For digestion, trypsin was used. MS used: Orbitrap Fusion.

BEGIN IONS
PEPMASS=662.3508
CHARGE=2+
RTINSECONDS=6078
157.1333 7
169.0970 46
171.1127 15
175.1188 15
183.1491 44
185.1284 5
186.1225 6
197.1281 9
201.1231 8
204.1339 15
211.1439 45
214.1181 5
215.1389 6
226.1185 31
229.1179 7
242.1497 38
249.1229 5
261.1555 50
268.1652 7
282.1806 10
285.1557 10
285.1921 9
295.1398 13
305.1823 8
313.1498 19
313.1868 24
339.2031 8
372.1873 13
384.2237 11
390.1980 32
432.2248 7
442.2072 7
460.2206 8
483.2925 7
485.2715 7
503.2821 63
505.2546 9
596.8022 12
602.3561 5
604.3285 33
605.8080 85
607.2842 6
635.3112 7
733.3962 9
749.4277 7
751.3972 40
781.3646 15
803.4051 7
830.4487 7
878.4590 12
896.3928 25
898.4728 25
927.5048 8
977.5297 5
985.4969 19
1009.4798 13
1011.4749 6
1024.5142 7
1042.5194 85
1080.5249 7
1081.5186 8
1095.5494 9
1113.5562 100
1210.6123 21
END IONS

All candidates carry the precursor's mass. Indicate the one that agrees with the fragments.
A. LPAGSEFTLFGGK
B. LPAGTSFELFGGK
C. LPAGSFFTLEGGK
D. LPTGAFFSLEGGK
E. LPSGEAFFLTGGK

C.

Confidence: almost certain, 99%
Fragment annotation: 1113.5562: y11, 1042.5194: y10, 605.8080: y12 2+, 503.2821: y5, 261.1555: y3, 169.0970: internal-PA, 211.1439: b2, 183.1491: a2, 751.3972: y7, 604.3285: y6, 390.1980: y4, 226.1185: internal-PAG, 898.4728: y8, 1210.6123: y12, 313.1498: internal-PAGS, 985.4969: y9, 204.1339: y2, 372.1873: y4-H2O, 596.8022: y12-H2O 2+, 282.1806: b3, 1095.5494: y11-H2O, 197.1281: internal-TL-H2O, 339.2031: b4, 460.2206: internal-PAGSF, 803.4051: b8-H2O, 1024.5142: y10-H2O, 485.2715: y5-H2O, 186.1225: y2-H2O, 607.2842: internal-PAGSFF, 215.1389: internal-TL, 249.1229: internal-FT
Another precursor seems to contribute: AVAAAVLGDGNAVEFVPTTGK (3+), giving 171.1127: b2, 242.1497: b3, 305.1823: y3, 313.1868: b4, 384.2237: b5, 483.2925: b6, 878.4590: y8, 977.5297: y9